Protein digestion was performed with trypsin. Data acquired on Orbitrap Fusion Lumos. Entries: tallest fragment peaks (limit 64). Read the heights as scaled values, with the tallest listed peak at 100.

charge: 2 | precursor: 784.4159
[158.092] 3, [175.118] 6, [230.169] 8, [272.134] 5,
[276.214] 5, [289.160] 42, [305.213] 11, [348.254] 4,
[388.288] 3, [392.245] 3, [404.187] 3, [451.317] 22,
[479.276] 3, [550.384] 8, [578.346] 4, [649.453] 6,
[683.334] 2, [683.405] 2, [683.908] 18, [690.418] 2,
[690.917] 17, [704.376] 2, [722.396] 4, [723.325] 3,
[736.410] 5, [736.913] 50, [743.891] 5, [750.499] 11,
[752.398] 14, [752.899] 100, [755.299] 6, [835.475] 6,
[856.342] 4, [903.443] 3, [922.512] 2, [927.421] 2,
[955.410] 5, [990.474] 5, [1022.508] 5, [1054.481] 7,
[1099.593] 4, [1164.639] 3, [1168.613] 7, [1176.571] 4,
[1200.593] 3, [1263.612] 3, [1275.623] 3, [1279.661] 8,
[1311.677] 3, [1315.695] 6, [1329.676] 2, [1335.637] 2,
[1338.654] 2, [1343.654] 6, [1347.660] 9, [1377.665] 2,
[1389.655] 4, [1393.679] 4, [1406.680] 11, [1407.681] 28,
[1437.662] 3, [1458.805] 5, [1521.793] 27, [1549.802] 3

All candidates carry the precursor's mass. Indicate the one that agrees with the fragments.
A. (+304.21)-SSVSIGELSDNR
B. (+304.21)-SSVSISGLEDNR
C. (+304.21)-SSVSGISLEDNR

Result: C, (+304.21)-SSVSGISLEDNR. Matched ions (b and y): 12 for A, 12 for B and 14 for C.

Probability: 99%
Assignments: 175.118 y1 | 289.160 y2 | 404.187 y3 | 903.443 y8 | 990.474 y9 | 1176.571 y11 | 392.245 b1 | 479.276 b2 | 578.346 b3 | 722.396 b5 | 835.475 b6 | 922.512 b7 | 1164.639 b9 | 1279.661 b10 | 158.092 y1-NH3 | 272.134 y2-NH3 | 305.213 tag ion